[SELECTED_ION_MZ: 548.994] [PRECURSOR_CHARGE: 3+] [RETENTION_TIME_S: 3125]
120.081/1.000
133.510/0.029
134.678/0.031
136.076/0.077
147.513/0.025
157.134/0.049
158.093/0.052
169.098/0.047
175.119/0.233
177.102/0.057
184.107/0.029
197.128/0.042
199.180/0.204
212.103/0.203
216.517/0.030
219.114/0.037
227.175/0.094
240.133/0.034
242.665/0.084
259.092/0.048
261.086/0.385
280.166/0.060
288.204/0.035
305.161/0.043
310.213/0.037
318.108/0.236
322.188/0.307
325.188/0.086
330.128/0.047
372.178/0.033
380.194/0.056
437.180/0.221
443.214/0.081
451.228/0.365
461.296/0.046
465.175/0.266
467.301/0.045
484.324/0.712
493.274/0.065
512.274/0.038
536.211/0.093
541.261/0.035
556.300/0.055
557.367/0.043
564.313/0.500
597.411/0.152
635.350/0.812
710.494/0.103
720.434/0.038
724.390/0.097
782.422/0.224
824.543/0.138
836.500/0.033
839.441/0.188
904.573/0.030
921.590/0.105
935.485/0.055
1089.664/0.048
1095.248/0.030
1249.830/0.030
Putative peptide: IIEEAPAPNLLPVLR
Assignment confidence: very high, 99%
Other candidates: none close
Modified residues: none
Chemical formula: C76H129N19O21
Theoretical neutral mass: 1643.9610 Da
Protein match: Biotin carboxylase (lpg1829, Q5ZUG9)
Observed mass: 1643.960 Da
Order not fixed by the main ion series: E3-A5, P6-A7, P12-V13
Fragment matches: y1-NH3 = 158.093, y1 = 175.119, a2 = 199.180, b2 = 227.175, int(APA) = 240.133, y4++ = 242.665, y2 = 288.204, int(LPV) = 310.213, int(PNL) = 325.188, int(EEA) = 330.128, int(IEE) = 372.178, int(PAPN) = 380.194, int(IEEA) = 443.214, y8++ = 461.296, y4-NH3 = 467.301, y4 = 484.324, b5 = 556.300, y5 = 597.411, b6-H2O = 635.350, y6 = 710.494, b7 = 724.390, y7 = 824.543, y8-NH3 = 904.573, y8 = 921.590, b9 = 935.485, y10 = 1089.664

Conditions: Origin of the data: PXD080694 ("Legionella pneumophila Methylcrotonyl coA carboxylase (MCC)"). The study's record names Legionella pneumophila subsp. pneumophila and Legionella pneumophila subsp. pneumophila str. Philadelphia 1. Conditions of this sample: strain: Philadelphia 1 (ATCC 33152); extract: StrepXT affinity purification, SDS-PAGE gel band. enzyme=trypsin. Data acquired on Orbitrap Exploris 240.